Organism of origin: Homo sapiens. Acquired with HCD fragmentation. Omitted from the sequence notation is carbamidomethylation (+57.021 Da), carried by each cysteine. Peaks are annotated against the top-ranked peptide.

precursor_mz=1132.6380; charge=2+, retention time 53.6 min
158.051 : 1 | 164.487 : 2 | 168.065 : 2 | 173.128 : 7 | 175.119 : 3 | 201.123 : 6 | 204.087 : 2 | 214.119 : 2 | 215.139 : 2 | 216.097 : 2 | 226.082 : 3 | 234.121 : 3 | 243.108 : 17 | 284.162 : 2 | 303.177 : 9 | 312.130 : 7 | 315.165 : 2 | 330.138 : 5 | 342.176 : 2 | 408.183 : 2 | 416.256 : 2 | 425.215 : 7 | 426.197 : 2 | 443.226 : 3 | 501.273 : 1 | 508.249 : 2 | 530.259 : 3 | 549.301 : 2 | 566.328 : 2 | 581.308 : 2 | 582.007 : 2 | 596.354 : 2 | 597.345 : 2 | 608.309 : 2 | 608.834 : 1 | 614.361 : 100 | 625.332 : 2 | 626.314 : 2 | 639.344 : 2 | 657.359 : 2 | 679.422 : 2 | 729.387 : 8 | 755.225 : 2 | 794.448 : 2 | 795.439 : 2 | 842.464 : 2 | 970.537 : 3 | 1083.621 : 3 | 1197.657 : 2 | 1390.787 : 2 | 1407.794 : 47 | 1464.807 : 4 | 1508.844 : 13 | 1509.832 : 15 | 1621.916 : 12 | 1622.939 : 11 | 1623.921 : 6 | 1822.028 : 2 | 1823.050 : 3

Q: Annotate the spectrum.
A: a2 173.128, y1 175.119, b2 201.123, VN internal 214.119, LT internal 215.139, QS internal 216.097, NQ internal 243.108, y2 303.177, NQS-H2O internal 312.130, b3 315.165, NQS internal 330.138, VNQ internal 342.176, y3 416.256, b4-H2O 425.215, b4-NH3 426.197, b4 443.226, b5 530.259, PLNLQ internal 566.328, y5-H2O 596.354, y5-NH3 597.345, y5 614.361, b6-H2O 625.332, b6-NH3 626.314, y6 729.387, y7 842.464, y8 970.537, y9 1083.621, y10 1197.657, y12-NH3 1390.787, y12 1407.794, y13 1508.844, y14 1621.916, y16 1822.028

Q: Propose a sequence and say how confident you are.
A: TVNQSLLTPLNLQIDPTIQR, 99%